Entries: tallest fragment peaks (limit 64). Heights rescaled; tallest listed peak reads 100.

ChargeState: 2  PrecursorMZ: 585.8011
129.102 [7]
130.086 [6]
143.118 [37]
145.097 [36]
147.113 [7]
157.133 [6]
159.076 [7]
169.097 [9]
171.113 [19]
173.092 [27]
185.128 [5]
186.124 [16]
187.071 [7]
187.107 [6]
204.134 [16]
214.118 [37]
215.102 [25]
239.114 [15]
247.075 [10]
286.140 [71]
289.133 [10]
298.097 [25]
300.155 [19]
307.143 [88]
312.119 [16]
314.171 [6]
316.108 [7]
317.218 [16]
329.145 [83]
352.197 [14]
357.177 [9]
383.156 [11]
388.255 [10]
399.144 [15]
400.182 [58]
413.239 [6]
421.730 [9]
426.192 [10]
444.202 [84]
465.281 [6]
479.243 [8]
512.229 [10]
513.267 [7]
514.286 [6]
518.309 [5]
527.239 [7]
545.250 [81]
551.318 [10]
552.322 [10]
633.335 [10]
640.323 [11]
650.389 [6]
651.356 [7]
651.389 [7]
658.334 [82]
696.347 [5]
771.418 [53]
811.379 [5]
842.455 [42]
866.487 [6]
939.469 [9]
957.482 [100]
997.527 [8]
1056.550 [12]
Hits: {"(+43.01)-AVDALLTHC(+57.02)K": "firm, 99%"}
Modifications: carbamylation on the N-terminus and carbamidomethylation on C9
Calculated monoisotopic mass: 1169.5863 Da
Mass error: +1.2 ppm
Bonds covered: 9 of 9
Protein: Ribosomal L1 domain-containing protein 1 (RSL1D1, O76021)
Precursor neutral mass: 1169.588 Da
Residues the ladder does not order: none
Annotation:
129.102 [7] [y1-18]
130.086 [6] [y1-17]
143.118 [37] [?]
145.097 [36] [?]
147.113 [7] [y1]
157.133 [6] [AL-28 internal]
159.076 [7] [DA-28 internal]
169.097 [9] [?]
171.113 [19] [?]
173.092 [27] [?]
185.128 [5] [AL internal]
186.124 [16] [a2]
187.071 [7] [DA internal]
187.107 [6] [VD-28 internal]
204.134 [16] [?]
214.118 [37] [b2]
215.102 [25] [VD internal]
239.114 [15] [TH internal]
247.075 [10] [?]
286.140 [71] [VDA internal]
289.133 [10] [y2-18]
298.097 [25] [HC(+57.02) internal]
300.155 [19] [DAL internal]
307.143 [88] [y2]
312.119 [16] [?]
314.171 [6] [?]
316.108 [7] [?]
317.218 [16] [?]
329.145 [83] [b3]
352.197 [14] [LTH internal]
357.177 [9] [?]
383.156 [11] [?]
388.255 [10] [?]
399.144 [15] [THC(+57.02) internal]
400.182 [58] [b4]
413.239 [6] [DALL internal]
421.730 [9] [y7(2+)]
426.192 [10] [y3-18]
444.202 [84] [y3]
465.281 [6] [LLTH internal]
479.243 [8] [y8(2+)]
512.229 [10] [LTHC(+57.02) internal]
513.267 [7] [b5]
514.286 [6] [?]
518.309 [5] [?]
527.239 [7] [y4-18]
545.250 [81] [y4]
551.318 [10] [?]
552.322 [10] [?]
633.335 [10] [?]
640.323 [11] [y5-18]
650.389 [6] [?]
651.356 [7] [?]
651.389 [7] [?]
658.334 [82] [y5]
696.347 [5] [?]
771.418 [53] [y6]
811.379 [5] [?]
842.455 [42] [y7]
866.487 [6] [?]
939.469 [9] [y8-18]
957.482 [100] [y8]
997.527 [8] [?]
1056.550 [12] [y9]

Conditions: The sample originates from Homo sapiens. Sample details: clinical group: histologically normal; time: adult; material: CD4+ T cells; extract: basic reversed-phase peptide fractionation; method: basic reversed-phase fractionation, LTQ Orbitrap Elite; fraction: 11. The digest was prepared with trypsin. The technique used to fragment the peptides was HCD.